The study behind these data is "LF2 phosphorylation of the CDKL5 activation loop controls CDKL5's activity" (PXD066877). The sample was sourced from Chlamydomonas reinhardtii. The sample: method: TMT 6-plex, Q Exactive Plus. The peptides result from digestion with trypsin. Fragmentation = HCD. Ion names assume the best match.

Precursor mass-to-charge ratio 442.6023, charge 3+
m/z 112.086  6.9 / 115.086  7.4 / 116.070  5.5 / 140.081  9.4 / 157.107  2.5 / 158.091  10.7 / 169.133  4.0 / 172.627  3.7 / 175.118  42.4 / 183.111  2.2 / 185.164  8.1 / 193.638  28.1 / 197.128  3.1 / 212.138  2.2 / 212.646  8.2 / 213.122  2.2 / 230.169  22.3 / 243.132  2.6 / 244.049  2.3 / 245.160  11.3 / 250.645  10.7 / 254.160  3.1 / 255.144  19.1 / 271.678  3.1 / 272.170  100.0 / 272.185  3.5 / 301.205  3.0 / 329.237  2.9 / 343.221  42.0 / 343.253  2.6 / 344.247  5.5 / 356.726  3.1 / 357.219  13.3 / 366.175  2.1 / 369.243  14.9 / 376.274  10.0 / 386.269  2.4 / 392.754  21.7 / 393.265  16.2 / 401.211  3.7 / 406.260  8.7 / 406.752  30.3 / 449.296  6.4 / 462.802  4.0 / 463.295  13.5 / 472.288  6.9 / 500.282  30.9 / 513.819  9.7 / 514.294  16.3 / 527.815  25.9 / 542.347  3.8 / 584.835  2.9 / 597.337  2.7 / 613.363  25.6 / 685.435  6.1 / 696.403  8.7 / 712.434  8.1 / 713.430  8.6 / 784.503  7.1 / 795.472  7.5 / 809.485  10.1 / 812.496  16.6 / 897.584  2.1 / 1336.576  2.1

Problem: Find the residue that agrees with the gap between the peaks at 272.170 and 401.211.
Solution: Delta = 129.041; match: glutamate (E) (residue mass 129.043).

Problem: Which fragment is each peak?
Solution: 175.118 y(1) +R, 272.170 y(2) +P, 401.211 y(3) +E, 514.294 y(4) +I, 613.363 y(5) +V, 712.434 y(6) +V, 809.485 y(7) +P, 386.269 b(1) +[+229.1629]-R, 193.638 b(1)(2+), 713.430 b(4) +MPV, 357.219 b(4)(2+), 812.496 b(5) +V, 406.752 b(5)(2+), 463.295 b(6)(2+) +I, 527.815 b(7)(2+) +E, 157.107 y(1)-H2O, 158.091 y(1)-NH3, 254.160 y(2)-H2O, 255.144 y(2)-NH3, 500.282 b(2)-NH3, 250.645 b(2)-NH3(2+), 597.337 b(3)-NH3, 696.403 b(4)-NH3, 795.472 b(5)-NH3, 685.435 a(4), 784.503 a(5), 169.133 int PV-CO, 197.128 int PV, 243.132 int IE, 112.086 imm(R-NH3), 230.169 tag ion

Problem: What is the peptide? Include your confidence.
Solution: [+229.1629]-RMPVVIEPR (99%)

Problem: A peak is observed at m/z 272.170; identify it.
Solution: The signal at m/z 272.170 corresponds to y(2), namely the last 2 residues (PR), charge 1+.

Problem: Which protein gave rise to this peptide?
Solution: Uncharacterized protein (CHLRE_09g392867v5, A0A2K3DCH9), residues 2723 to 2731; it is shared, with other genes numbering 1.

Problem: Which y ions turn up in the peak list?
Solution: y1, y2, y3, y4, y5, y6 and y7.